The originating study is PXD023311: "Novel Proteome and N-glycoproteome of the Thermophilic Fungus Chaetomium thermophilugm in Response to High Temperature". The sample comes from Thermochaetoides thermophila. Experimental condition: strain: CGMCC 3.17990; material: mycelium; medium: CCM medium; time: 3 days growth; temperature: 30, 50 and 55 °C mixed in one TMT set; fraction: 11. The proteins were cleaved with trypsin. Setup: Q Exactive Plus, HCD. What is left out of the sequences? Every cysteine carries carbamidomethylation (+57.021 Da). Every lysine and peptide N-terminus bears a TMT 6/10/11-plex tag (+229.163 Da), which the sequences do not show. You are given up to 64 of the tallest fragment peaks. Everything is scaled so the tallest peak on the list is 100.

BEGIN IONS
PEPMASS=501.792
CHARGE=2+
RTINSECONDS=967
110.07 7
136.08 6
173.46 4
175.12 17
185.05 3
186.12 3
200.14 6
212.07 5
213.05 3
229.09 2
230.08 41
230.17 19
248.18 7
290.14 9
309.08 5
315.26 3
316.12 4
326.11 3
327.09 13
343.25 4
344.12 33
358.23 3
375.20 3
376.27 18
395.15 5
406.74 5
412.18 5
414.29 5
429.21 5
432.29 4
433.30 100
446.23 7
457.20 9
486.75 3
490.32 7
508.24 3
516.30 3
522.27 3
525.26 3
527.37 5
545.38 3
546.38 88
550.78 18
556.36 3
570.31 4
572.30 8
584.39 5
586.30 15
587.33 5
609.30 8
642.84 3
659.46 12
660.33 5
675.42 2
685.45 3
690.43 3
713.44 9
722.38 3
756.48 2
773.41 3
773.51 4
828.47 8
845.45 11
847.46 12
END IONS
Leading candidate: LALGEDR [probable]
Modifications: only the fixed ones | Formula: C40[13C]4H76N11[15N]O14 | Calculated mass: 1001.5708 Da | Explained intensity: 15% | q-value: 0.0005 | Organism: Chaetomium thermophilum | Observed mass: 1001.569 Da | Residues the ladder does not order: none
Ions assigned:
* 175.12 = y1
* 290.14 = y2
* 660.33 = y6
* 343.25 = b1
* 414.29 = b2
* 527.37 = b3
* 584.39 = b4
* 713.44 = b5
* 828.47 = b6
* 315.26 = a1
* 685.45 = a5
* 230.17 = cleaved tag